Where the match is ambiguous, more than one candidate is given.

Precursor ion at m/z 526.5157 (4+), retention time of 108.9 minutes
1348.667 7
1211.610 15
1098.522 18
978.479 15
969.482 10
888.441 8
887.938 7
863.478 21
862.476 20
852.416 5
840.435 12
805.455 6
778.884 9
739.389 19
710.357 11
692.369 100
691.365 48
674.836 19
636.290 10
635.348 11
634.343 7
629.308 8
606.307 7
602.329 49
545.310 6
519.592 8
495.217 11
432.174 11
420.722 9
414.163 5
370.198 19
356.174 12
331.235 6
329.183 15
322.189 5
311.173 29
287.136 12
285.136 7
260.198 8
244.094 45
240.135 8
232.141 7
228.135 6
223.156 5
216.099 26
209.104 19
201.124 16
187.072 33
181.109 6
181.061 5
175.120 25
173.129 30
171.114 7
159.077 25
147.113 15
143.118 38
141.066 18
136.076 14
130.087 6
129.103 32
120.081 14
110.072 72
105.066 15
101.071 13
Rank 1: LSQAFHAHLEETHGQIER (very high)
PTMs: none | Chemical formula: C91H139N29O29 | Calculated mass: 2102.0293 Da | Precursor error: +2.1 ppm | Bonds covered: 14 of 17
Annotation: imm. Q 101.071, imm. H 110.072, imm. F 120.081, a2 173.129, y1 175.120, int. HA-CO 181.109, b2 201.124, int. HA 209.104, int. SQ 216.099, int. FH 285.136, y2-NH3 287.136, b3-H2O 311.173, int. AHL 322.189, b3 329.183, int. AFH 356.174, y6 2+ 370.198, y7 2+ 420.722, y13 3+ 519.592, y4 545.310, y5 602.329, y10 2+ 606.307, y11 2+ 674.836, y12 2+ 710.357, y6 739.389, y13 2+ 778.884, y7 840.435, y14 2+ 852.416, y15 2+ 887.938, y15 2+ M+1 888.441, y8 969.482, y9 1098.522, y10 1211.610, y11 1348.667

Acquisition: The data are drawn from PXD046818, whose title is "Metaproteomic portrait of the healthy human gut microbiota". Sample conditions: organism: human gut metagenome; material: feces; clinical group: healthy. Cleavage enzyme: trypsin. MS/MS on orbitrap, fragmentation by HCD.